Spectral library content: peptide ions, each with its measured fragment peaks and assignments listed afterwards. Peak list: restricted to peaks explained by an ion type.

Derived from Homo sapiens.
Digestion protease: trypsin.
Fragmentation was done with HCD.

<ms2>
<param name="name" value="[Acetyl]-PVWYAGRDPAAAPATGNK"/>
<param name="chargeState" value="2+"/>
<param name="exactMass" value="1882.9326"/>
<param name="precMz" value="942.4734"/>
<mz_array>112.075 129.101 147.112 211.144 221.127 239.139 261.155 318.177 419.226 425.220 587.313 658.351 823.411 897.480 933.468 987.471 1155.565 1225.640 1226.607 1269.641 1279.612 1296.663 1297.632 1459.736 1465.741 1566.786 1623.810 1645.818 1744.879</mz_array>
<intensity_array>16 14 10 20 22 30 15 24 32 12 77 20 14 19 64 28 12 15 32 18 11 16 100 19 25 16 16 23 10</intensity_array>
<assignment>"a1" "y1-H2O" "y1" "a2" "b2-H2O" "b2" "y2" "y3" "y4" "b3" "y6" "y7" "y16^2" "y10" "prec-H2O^2" "b8" "b10" "y13" "b11" "a12" "b12-H2O" "y14" "b12" "y15" "b14" "b15" "b16" "y16" "y17"</assignment>
</ms2>
Conf.: 0.99

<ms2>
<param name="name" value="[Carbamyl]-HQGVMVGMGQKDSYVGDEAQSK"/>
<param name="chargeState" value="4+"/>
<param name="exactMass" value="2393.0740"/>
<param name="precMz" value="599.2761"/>
<mz_array>101.071 110.072 129.102 130.086 136.076 147.113 173.056 234.145 244.129 245.077 298.633 302.097 344.193 345.175 362.204 373.134 433.240 562.283 596.259 656.297 677.310 690.808 695.328 699.816 734.330 752.349 833.398 883.385 1068.470</mz_array>
<intensity_array>12 43 71 11 82 13 14 31 10 10 11 11 11 22 11 10 29 33 46 12 20 10 23 16 100 22 18 12 16</intensity_array>
<assignment>"imm(Q)" "imm(H)" "y1-H2O" "y1-NH3" "imm(Y)" "y1" "int(GD)" "y2" "int(KD)" "int(DE)" "b5^2" "int(GDE)" "y3-H2O" "y3-NH3" "y3" "int(GDEA)" "y4" "y5" "b5" "b12^2" "y6" "b13-H2O^2" "b6" "b13^2" "y7" "b7" "y8" "b8" "b10"</assignment>
</ms2>
Conf.: 0.99

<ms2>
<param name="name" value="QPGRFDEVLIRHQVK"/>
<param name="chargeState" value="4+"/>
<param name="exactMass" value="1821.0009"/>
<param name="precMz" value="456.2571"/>
<mz_array>101.071 120.081 129.102 130.086 147.113 209.092 211.611 246.182 263.102 342.167 390.746 422.214 447.288 451.755 452.005 496.821 532.970 561.346 565.321 618.859 684.307 813.354 893.573</mz_array>
<intensity_array>11 24 16 11 23 16 8 7 8 5 9 33 35 100 86 17 22 13 13 9 15 12 5</intensity_array>
<assignment>"a1" "imm(F)" "y1-H2O" "y1-NH3" "y1" "b2-NH3" "b4-NH3^2" "y2" "int(FD)" "b6-H2O^2" "y6^2" "b4-NH3" "y7^2" "prec-H2O^4" "prec-NH3^4" "y8^2" "y13^3" "y9^2" "y14^3" "y10^2" "b6-NH3" "b7-NH3" "y7"</assignment>
</ms2>
Conf.: 0.99